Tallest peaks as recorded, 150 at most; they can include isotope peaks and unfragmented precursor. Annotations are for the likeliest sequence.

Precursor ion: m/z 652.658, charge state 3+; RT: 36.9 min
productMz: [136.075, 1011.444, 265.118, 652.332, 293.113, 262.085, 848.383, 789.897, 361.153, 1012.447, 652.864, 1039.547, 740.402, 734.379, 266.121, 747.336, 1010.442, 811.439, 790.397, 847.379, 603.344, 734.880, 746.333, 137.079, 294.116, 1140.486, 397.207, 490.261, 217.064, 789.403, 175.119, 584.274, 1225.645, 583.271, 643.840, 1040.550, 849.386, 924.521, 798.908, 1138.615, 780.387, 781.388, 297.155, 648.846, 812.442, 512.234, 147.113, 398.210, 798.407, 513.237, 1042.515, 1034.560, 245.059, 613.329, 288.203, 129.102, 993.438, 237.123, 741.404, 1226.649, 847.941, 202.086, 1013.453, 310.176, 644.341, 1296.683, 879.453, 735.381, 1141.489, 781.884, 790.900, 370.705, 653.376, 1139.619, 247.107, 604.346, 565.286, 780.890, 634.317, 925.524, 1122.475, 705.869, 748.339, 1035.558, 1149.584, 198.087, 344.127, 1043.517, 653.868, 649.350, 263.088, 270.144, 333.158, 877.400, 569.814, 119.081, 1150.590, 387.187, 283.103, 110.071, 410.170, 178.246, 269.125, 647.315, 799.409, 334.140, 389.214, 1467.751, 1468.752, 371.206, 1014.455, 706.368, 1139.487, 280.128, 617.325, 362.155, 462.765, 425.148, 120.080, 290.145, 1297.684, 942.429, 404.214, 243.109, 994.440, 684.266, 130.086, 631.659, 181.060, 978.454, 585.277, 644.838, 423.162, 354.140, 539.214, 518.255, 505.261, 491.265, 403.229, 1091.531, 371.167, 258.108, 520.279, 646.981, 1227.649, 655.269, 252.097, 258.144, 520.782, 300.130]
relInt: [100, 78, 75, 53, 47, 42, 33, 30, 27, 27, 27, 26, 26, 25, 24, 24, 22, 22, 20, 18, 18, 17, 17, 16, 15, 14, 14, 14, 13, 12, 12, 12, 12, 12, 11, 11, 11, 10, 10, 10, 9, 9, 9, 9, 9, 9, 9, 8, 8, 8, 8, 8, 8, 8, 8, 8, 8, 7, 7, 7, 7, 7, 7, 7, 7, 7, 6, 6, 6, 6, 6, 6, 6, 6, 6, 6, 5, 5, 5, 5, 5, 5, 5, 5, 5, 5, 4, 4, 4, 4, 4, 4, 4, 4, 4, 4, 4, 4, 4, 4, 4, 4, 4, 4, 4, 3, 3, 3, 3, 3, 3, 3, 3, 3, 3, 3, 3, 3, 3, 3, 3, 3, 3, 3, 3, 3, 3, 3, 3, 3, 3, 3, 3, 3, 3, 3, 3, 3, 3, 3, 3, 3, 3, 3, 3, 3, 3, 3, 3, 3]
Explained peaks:
* 110.07 = imm(H)
* 175.12 = y1
* 198.09 = b2-CH4SO
* 237.12 = y4-NH3++
* 243.11 = internal GNA
* 245.06 = b2-NH3
* 258.14 = internal ASV
* 262.09 = b2
* 263.09 = b2 13C
* 290.15 = y2
* 297.16 = b3-CH4SO
* 300.13 = internal QGN
* 333.16 = a3
* 344.13 = b3-NH3
* 361.15 = b3
* 362.16 = b3 13C
* 370.71 = y6++
* 371.17 = internal QGNA
* 371.21 = y6++ 13C
* 389.21 = y3
* 462.77 = y8++
* 490.26 = y4
* 491.27 = y4 13C
* 520.28 = y9++
* 520.78 = y9++ 13C
* 569.81 = y10++
* 603.34 = y5
* 604.35 = y5 13C
* 613.33 = y11++
* 646.98 = prec-NH3+++
* 647.32 = prec-NH3+++ 13C
* 648.85 = y12++
* 649.35 = y12++ 13C
* 705.87 = y13++
* 706.37 = y13++ 13C
* 734.38 = y14++
* 734.88 = y14++ 13C
* 735.38 = y14++ 13C2
* 740.40 = y6
* 741.40 = y6 13C
* 789.40 = y15-H2O++
* 789.90 = y15-NH3++
* 790.40 = y15-NH3++ 13C
* 790.90 = y15-NH3++ 13C2
* 798.41 = y15++
* 798.91 = y15++ 13C
* 799.41 = y15++ 13C2
* 811.44 = y7
* 812.44 = y7 13C
* 847.94 = y16++
* 924.52 = y8
* 925.52 = y8 13C
* 1039.55 = y9
* 1040.55 = y9 13C
* 1138.62 = y10
* 1139.62 = y10 13C
* 1225.65 = y11
* 1226.65 = y11 13C
* 1227.65 = y11 13C2
* 1296.68 = y12
* 1297.68 = y12 13C
* 1467.75 = y14
* 1468.75 = y14 13C
ID: M(ox)NVQGNASVDLAHLTVDR (0.99)
Mods: oxidation on M1
Monoisotopic mass: 1954.9531 Da
Intensity explained: 37%
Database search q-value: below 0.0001
Stretches of unproven order: M1-N2

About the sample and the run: The sample analysed here came from Prevotella intermedia ATCC 25611 = DSM 20706. Experimental condition: strain: ATCC 25611. Digestion protease: trypsin. MS used: Orbitrap Fusion Lumos.